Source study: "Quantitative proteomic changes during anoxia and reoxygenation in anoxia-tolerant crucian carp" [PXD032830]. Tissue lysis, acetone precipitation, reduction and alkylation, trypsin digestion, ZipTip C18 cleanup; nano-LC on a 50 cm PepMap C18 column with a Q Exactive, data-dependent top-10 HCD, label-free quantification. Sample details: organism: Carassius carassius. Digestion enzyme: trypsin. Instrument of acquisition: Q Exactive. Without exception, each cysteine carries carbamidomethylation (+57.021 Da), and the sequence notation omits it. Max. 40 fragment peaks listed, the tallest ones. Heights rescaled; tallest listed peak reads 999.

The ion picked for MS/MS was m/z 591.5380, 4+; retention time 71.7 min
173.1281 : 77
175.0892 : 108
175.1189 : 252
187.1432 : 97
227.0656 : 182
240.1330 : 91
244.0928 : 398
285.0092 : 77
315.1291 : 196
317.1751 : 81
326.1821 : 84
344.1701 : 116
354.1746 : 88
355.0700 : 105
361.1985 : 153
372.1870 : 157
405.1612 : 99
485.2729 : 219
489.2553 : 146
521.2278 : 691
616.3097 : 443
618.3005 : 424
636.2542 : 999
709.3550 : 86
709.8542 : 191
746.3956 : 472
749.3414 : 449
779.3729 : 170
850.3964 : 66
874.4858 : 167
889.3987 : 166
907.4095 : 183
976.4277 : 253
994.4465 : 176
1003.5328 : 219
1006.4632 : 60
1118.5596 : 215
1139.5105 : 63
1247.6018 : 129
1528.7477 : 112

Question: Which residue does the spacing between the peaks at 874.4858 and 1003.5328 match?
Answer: A difference of 129.0470 is observed; it matches glutamate (E), residue mass 129.0426.

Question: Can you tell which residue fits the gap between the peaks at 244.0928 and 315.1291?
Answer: The spacing of 71.0363 matches alanine (A), whose residue mass is 71.0371.

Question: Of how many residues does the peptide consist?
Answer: 20 residues long.

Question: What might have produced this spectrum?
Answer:
1. DQAMASLTQGIEDEKKEQWR: high

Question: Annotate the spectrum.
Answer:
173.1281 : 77 ?
175.0892 : 108 ?
175.1189 : 252 y1
187.1432 : 97 ?
227.0656 : 182 b2-17
240.1330 : 91 ?
244.0928 : 398 b2
285.0092 : 77 ?
315.1291 : 196 b3
317.1751 : 81 ?
326.1821 : 84 ?
344.1701 : 116 y2-17
354.1746 : 88 ?
355.0700 : 105 ?
361.1985 : 153 y2
372.1870 : 157 ?
405.1612 : 99 ?
485.2729 : 219 ?
489.2553 : 146 y3
521.2278 : 691 ?
616.3097 : 443 y15^3+
618.3005 : 424 y4
636.2542 : 999 ?
709.3550 : 86 y11^2+
709.8542 : 191 ?
746.3956 : 472 y5
749.3414 : 449 ?
779.3729 : 170 ?
850.3964 : 66 ?
874.4858 : 167 y6
889.3987 : 166 ?
907.4095 : 183 ?
976.4277 : 253 ?
994.4465 : 176 ?
1003.5328 : 219 y7
1006.4632 : 60 ?
1118.5596 : 215 y8
1139.5105 : 63 ?
1247.6018 : 129 y9
1528.7477 : 112 y12-17

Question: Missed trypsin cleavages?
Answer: 2: after K15 and K16.

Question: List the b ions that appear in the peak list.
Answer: b2 and b3.

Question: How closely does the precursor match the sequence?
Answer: m/z (calc) = 591.5379; error = +0.2 ppm.